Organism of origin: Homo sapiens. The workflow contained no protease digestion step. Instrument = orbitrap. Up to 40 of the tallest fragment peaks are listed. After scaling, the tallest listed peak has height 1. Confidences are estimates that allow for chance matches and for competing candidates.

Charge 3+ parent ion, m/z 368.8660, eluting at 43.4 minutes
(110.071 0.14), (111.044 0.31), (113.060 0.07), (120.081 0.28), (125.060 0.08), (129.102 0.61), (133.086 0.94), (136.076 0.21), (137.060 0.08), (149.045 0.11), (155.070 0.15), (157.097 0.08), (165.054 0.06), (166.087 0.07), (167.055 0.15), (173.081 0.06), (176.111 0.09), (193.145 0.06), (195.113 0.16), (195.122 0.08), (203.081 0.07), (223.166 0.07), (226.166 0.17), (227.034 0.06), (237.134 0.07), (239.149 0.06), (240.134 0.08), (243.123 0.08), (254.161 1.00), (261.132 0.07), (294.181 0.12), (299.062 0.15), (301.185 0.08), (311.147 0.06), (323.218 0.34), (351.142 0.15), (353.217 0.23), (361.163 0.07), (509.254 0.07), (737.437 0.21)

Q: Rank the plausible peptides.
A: RPPPFSEKF 90%

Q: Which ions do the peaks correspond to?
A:
- 166.087: y1
- 294.181: y2
- 254.161: b2
- 176.111: b3(2+)
- 237.134: b2-17
- 226.166: a2
- 323.218: a3
- 120.081: imm. F